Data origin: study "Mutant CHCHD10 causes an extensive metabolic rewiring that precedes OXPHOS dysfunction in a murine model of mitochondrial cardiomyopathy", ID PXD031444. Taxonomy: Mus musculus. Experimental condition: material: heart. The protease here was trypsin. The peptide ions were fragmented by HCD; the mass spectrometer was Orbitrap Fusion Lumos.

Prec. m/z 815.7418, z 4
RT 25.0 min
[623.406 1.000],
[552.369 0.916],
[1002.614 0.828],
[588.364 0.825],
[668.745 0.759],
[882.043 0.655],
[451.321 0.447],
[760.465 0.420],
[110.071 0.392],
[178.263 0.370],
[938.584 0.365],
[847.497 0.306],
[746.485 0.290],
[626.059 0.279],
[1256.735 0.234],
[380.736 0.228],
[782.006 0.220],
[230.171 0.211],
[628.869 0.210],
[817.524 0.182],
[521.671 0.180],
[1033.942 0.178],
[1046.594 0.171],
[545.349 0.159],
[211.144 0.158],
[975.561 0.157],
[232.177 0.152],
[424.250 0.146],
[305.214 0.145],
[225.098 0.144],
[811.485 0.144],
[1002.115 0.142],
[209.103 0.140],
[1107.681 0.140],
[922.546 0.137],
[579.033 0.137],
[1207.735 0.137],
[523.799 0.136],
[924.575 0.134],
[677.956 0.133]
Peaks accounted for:
m/z 110.071: H immonium
m/z 209.103: internal HA
m/z 211.144: internal PL
m/z 225.098: internal SH
m/z 305.214: whole tag
m/z 380.736: y4++
m/z 424.250: y5++
m/z 451.321: y1
m/z 521.671: b6+++
m/z 523.799: y7++
m/z 545.349: b7+++
m/z 552.369: y2
m/z 588.364: b8+++
m/z 623.406: y3
m/z 626.059: b9+++
m/z 628.869: y9++
m/z 668.745: b10+++
m/z 677.956: b4++
m/z 746.485: b5++
m/z 760.465: y4
m/z 782.006: b6++
m/z 811.485: precursor-NH3++++
m/z 817.524: b7++
m/z 847.497: y5
m/z 882.043: b8++
m/z 938.584: b9++
m/z 975.561: y6
m/z 1002.614: b10++
m/z 1046.594: y7
m/z 1107.681: b12++
m/z 1256.735: y9
Assignment: [TMTpro]-K[TMTpro]K[TMTpro]GQHAAEIQPLAQSHATK[TMTpro] (0.99)
Modifications: a TMTpro tag on the N-terminus, a TMTpro tag on K1, a TMTpro tag on K2 and a TMTpro tag on K19
Monoisotopic mass: 3258.9307 Da
Precursor error: +2.3 ppm
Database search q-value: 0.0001
Protein: Myoglobin (Mb, P04247)
Protein positions: 79-97
Organism: Mus musculus
Order taken from the database: K1-Q4, P11-L12